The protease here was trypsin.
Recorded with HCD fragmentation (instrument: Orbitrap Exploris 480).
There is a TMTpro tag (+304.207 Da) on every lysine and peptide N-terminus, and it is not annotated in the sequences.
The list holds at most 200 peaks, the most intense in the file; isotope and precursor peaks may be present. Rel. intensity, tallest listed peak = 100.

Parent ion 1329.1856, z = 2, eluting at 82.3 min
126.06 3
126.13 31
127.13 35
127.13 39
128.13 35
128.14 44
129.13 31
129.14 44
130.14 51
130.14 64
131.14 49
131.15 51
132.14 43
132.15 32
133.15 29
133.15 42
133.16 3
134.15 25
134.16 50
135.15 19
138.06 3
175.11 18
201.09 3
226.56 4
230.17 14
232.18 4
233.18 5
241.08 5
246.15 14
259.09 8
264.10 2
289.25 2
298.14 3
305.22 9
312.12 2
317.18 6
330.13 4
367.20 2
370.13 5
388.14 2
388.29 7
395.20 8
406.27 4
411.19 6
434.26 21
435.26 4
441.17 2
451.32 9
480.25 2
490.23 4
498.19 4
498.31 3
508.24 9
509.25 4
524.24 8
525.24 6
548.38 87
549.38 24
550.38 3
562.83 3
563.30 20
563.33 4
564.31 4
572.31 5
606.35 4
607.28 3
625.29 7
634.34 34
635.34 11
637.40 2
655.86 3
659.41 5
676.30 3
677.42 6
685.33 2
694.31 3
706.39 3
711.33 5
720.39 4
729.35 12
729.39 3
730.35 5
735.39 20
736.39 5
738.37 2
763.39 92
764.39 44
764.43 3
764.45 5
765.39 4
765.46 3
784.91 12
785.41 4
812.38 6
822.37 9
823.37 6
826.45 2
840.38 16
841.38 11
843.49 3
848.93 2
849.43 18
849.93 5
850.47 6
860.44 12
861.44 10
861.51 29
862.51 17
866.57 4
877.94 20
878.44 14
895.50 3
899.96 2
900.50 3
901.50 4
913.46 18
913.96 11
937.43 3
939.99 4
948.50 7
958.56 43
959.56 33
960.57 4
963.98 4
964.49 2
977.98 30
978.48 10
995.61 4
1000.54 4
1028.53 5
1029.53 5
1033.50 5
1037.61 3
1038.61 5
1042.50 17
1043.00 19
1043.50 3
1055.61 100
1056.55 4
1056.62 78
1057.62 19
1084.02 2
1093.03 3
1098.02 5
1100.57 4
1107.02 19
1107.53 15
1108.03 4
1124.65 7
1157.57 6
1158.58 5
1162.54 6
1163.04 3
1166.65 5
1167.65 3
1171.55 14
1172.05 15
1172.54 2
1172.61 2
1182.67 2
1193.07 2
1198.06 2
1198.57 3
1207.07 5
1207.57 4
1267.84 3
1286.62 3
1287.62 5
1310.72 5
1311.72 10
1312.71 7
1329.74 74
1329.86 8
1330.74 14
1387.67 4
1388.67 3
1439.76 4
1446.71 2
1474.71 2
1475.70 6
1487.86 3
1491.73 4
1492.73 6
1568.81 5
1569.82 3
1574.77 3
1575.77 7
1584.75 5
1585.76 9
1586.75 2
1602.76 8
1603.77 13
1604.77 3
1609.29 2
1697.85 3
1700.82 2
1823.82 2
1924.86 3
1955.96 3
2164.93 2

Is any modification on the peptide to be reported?
None.

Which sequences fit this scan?
EEAEPPAEETSQPPPSEPK - secure, 99%

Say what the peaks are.
tag reporter 126.13
tag reporter 127.13
tag reporter 127.13
tag reporter 128.13
tag reporter 128.14
tag reporter 129.13
tag reporter 129.14
tag reporter 130.14
tag reporter 130.14
tag reporter 131.14
tag reporter 131.15
tag reporter 132.14
tag reporter 132.15
tag reporter 133.15
tag reporter 133.15
tag reporter 133.16
tag reporter 134.15
tag reporter 134.16
tag reporter 135.15
EA internal 201.09
EE-H2O internal 241.08
EE internal 259.09
AEP internal 298.14
whole tag 305.22
EAE-H2O internal 312.12
EAE internal 330.13
AEPP internal 395.20
a1 406.27
PPSE internal 411.19
b1 434.26
b1 iso1 435.26
y1 451.32
PPPSE internal 508.24
PPPSE internal iso1 509.25
PPAEE internal 524.24
PPAEE internal iso1 525.24
y2 548.38
y2 iso1 549.38
y2 iso2 550.38
b2 563.30
b2 iso1 564.31
a3 606.35
PPAEET internal 625.29
b3 634.34
b3 iso1 635.34
y3-H2O 659.41
y3 677.42
a4 735.39
a4 iso1 736.39
b4 763.39
b4 iso1 764.39
y4 764.45
b4 iso2 765.39
y4 iso1 765.46
y5-H2O 843.49
b5 860.44
b5 iso1 861.44
y5 861.51
y5 iso1 862.51
y6 958.56
y6 iso1 959.56
y6 iso2 960.57
a7 1000.54
b7 1028.53
b7 iso1 1029.53
y7-H2O 1037.61
y7 1055.61
y7 iso1 1056.62
y7 iso2 1057.62
b8 1157.57
b8 iso1 1158.58
y8-NH3 1166.65
y8-NH3 iso1 1167.65
b9 1286.62
b9 iso1 1287.62
b10 1387.67
b10 iso1 1388.67
a11 1446.71
b11 1474.71
a12 1574.77
b12-H2O 1584.75
b12-H2O iso1 1585.76
b12-H2O iso2 1586.75
b12 1602.76
b12 iso1 1603.77
b12 iso2 1604.77